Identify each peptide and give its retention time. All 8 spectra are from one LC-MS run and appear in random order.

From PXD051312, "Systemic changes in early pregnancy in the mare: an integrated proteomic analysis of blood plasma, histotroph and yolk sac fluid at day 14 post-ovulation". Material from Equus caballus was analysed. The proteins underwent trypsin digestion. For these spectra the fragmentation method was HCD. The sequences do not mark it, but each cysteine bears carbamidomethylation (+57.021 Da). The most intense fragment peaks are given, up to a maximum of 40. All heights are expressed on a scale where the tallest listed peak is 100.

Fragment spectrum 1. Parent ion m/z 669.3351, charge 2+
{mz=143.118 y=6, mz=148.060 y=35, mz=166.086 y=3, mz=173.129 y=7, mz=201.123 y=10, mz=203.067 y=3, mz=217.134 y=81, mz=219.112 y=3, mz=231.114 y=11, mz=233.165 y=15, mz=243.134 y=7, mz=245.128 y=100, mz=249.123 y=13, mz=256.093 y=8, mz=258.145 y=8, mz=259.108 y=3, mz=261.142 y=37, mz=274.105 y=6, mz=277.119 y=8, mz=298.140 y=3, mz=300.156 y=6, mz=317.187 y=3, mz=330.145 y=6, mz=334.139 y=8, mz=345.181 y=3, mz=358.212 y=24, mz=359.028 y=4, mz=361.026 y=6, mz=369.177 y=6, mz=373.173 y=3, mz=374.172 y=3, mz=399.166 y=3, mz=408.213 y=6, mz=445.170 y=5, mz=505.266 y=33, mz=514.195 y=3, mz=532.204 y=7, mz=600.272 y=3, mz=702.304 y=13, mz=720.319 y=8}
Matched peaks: y(1) +E 148.06, y(2) +L 261.14, y(3) +F 408.21, y(4) +P 505.27, b(2) +EF 277.12, b(7) 720.32, y(2)-H2O 243.13, b(2)-H2O 259.11, b(3)-H2O 330.15, b(4)-H2O 445.17, b(5)-H2O 532.20, b(7)-H2O 702.30, a(2) 249.12, int(ADS-H2O) 256.09, int(SLG) 258.15, int(ADS) 274.11, int(FAD) 334.14, int(IPF) 358.21, int(DSLG) 373.17
Assignment: EFADSLGIPFLE (high, 99%)
Recorded at 105.7 min

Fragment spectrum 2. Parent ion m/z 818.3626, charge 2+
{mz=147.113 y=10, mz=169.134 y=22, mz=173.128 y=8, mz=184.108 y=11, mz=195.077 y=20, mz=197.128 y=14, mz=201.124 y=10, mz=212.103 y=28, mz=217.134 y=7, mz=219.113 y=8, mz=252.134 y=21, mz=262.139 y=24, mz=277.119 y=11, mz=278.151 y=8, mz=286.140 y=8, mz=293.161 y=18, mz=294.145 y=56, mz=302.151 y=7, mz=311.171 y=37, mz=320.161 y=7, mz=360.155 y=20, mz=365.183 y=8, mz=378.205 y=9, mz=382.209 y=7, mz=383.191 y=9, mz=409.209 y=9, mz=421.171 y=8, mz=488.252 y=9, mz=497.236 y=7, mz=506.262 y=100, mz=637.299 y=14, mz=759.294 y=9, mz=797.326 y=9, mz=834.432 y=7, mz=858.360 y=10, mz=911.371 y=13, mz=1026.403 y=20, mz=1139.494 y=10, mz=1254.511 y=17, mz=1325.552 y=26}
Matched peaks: y(1) +K 147.11, y(2) +D 262.14, y(3) +F 409.21, y(4) +P 506.26, y(5) +M 637.30, y(6) +C 797.33, y(7) +N 911.37, y(8) +D 1026.40, y(9) +I 1139.49, y(10) +D 1254.51, y(11) +A 1325.55, b(2) +NP 212.10, b(3) +V 311.17, b(4) +A 382.21, b(5) +D 497.24, y(4)-H2O 488.25, b(2)-NH3 195.08, b(3)-H2O 293.16, b(3)-NH3 294.15, b(4)-NH3 365.18, a(2) 184.11, int(PV-CO) 169.13, int(PV) 197.13, int(VAD) 286.14, int(PFD) 360.16, int(PVAD) 383.19
Assignment: NPVADIDNCMPFDK (high, 99%)
Recorded at 71.9 min

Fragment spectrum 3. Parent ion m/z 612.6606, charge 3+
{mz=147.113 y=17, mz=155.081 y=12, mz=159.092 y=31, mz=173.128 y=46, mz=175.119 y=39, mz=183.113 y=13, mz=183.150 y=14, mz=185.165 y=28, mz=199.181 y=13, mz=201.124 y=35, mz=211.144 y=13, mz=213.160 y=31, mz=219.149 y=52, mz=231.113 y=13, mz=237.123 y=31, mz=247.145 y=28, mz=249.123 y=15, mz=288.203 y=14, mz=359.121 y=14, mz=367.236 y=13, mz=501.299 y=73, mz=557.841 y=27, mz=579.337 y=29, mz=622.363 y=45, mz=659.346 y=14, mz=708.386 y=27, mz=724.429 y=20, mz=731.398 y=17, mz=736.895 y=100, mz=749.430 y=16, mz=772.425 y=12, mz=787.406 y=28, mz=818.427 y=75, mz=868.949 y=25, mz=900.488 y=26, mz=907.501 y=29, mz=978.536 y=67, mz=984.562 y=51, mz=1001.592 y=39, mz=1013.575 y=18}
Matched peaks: y(1) +R 175.12, y(2) +I 288.20, y(8) 1001.59, y(8)++ 501.30, y(9)++ +I 557.84, y(10)++ +E 622.36, y(12)++ +GD 708.39, y(13)++ +G 736.90, y(14)++ +Y 818.43, y(15)++ +T 868.95, b(2) +VT 201.12, y(8)-NH3 984.56, b(2)-H2O 183.11, a(2) 173.13, int(IP-CO) 183.15, int(IP) 211.14, int(GGDE) 359.12
Assignment: VTYGGDEIPLSPYRIR (high, 99%)
Recorded at 69.7 min

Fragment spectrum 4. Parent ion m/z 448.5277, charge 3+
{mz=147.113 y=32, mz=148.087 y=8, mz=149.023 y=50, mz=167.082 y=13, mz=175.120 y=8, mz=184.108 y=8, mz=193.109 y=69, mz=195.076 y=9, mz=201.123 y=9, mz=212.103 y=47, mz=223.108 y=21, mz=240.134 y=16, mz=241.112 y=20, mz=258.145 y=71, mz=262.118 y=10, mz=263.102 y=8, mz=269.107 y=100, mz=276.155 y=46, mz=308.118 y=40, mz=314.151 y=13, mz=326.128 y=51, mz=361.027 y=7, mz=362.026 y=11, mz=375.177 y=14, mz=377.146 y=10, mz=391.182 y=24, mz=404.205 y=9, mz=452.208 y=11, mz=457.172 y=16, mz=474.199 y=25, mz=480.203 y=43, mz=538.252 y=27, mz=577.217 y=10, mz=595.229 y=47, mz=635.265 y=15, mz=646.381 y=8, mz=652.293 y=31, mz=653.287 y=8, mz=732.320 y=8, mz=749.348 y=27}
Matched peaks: y(1) +K 147.11, y(2) +E 276.16, y(3) +D 391.18, y(4) +F 538.25, y(5) +N 652.29, y(6) +P 749.35, y(6)++ 375.18, b(2) +HM 269.11, b(3) +G 326.13, b(5) +PG 480.20, b(6) +D 595.23, y(2)-H2O 258.15, y(5)-NH3 635.27, y(6)-NH3 732.32, b(3)-H2O 308.12, b(6)-H2O 577.22, a(2) 241.11, a(5) 452.21, int(PN-CO) 184.11, int(PN) 212.10, int(NF) 262.12, int(FD) 263.10, int(NFD) 377.15, int(DPNF) 474.20
Assignment: HMGPGDPNFDEK (high, 99%)
Recorded at 34.3 min

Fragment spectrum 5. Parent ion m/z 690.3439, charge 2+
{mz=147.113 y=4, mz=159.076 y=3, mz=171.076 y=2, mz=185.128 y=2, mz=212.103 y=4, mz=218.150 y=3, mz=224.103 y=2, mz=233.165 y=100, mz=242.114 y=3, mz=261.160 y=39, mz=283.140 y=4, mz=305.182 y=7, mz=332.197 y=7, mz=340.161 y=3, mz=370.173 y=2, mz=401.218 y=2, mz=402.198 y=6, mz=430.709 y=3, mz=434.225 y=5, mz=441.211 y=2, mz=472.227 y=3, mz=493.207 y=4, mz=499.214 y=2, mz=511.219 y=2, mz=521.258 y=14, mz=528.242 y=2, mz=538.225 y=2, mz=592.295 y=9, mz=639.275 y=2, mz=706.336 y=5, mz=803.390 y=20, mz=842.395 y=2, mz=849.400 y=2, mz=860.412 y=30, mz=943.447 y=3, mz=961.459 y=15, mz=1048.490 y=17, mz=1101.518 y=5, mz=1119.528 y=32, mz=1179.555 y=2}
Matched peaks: y(1) +K 147.11, y(2) +A 218.15, y(3) +S 305.18, y(4) +E 434.23, y(5) +S 521.26, y(6) +A 592.30, y(7) +N 706.34, y(8) +P 803.39, y(8)++ 402.20, y(9) +G 860.41, y(9)++ 430.71, y(10) +T 961.46, y(11) +S 1048.49, y(12) +A 1119.53, b(2) +FI 261.16, b(3) +A 332.20, y(10)-H2O 943.45, y(10)-H2O++ 472.23, y(12)-H2O 1101.52, b(4)-H2O 401.22, a(2) 233.17, int(AS) 159.08, int(IA) 185.13, int(PN) 212.10, int(PNA) 283.14, int(GPNA) 340.16, int(TGPN) 370.17, int(PNASE) 499.21
Assignment: FIASTGPNASESAK (high, 99%)
Recorded at 34.1 min

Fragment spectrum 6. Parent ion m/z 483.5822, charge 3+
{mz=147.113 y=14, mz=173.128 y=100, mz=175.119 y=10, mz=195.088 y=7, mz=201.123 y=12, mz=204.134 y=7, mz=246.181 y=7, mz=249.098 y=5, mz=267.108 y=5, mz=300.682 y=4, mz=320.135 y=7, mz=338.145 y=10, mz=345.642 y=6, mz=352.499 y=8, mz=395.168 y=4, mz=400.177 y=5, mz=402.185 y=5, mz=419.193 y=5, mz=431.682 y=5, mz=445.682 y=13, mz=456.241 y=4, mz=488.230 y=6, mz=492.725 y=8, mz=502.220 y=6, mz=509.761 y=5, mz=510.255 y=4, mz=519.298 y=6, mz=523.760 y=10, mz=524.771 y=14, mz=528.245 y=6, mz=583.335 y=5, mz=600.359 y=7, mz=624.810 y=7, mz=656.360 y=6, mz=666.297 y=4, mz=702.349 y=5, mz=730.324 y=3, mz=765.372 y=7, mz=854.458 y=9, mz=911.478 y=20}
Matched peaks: y(1) +K 147.11, y(2) +V 246.18, y(4) +CL 519.30, y(5) +H 656.36, y(7) +PT 854.46, y(8) +G 911.48, y(8)++ 456.24, y(9)++ +H 524.77, y(11)++ +AE 624.81, b(2) +SI 201.12, a(2) 173.13, int(HG) 195.09, int(EH-H2O) 249.10, int(EH) 267.11, int(AEH-H2O) 320.14, int(AEH) 338.15, int(AEHG) 395.17
Assignment: SIAEHGPTHCLVK (high, 99%)
Recorded at 28.1 min

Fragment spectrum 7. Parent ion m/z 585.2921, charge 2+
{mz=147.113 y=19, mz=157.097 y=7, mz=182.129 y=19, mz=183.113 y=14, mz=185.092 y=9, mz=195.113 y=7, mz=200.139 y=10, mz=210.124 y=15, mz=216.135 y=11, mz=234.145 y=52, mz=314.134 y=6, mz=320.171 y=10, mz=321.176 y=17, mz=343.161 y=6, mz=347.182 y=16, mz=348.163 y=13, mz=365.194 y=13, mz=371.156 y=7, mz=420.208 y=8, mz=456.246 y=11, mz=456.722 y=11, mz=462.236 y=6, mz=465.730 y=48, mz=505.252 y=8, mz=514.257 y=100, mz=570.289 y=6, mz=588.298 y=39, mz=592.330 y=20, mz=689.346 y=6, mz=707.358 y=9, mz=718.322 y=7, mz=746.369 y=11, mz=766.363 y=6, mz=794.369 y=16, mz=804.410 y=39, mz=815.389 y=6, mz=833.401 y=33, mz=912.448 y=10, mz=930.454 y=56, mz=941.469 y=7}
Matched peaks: y(1) +K 147.11, y(2) +S 234.15, y(4) +GE 420.21, y(6) +PA 588.30, y(7) +T 689.35, y(8) +G 746.37, y(9) +S 833.40, y(10) +P 930.45, y(10)++ 465.73, y(11)++ +P 514.26, y(2)-H2O 216.14, y(6)-H2O 570.29, y(9)-H2O 815.39, y(10)-H2O 912.45, y(10)-H2O++ 456.72, y(11)-H2O++ 505.25, int(PS-CO) 157.10, int(PS) 185.09, int(PP) 195.11, int(PSGT) 343.16
Assignment: AAPPSGTPAGESK (high, 99%)
Recorded at 21.8 min

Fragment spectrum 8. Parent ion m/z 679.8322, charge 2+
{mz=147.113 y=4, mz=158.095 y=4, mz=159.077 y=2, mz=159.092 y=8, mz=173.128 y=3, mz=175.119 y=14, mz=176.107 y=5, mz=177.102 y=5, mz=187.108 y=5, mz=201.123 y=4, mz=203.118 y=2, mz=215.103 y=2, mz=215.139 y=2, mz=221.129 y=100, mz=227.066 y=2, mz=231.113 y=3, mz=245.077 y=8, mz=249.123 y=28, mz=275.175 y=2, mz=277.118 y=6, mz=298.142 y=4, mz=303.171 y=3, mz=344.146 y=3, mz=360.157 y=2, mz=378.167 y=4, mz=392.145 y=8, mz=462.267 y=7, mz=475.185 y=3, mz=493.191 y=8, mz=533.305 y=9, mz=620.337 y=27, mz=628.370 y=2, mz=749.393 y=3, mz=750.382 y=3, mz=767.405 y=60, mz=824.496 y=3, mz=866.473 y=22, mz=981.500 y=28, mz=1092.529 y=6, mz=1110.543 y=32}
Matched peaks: y(1) +R 175.12, y(4) +SSL 462.27, y(5) +A 533.31, y(6) +S 620.34, y(7) +F 767.41, y(8) +V 866.47, y(9) +D 981.50, y(10) +E 1110.54, b(2) +TF 249.12, b(3) +E 378.17, b(4) +D 493.19, y(1)-NH3 158.10, y(7)-H2O 749.39, y(7)-NH3 750.38, y(10)-H2O 1092.53, b(2)-H2O 231.11, b(3)-H2O 360.16, b(4)-H2O 475.19, a(2) 221.13, int(SA) 159.08, int(SL-CO) 173.13, int(DV-CO) 187.11, int(SL) 201.12, int(DV) 215.10, int(ED-H2O) 227.07, int(ED) 245.08, int(FE) 277.12, int(EDV) 344.15, int(FED) 392.15
Assignment: TFEDVFSASSLR (high, 99%)
Recorded at 77.3 min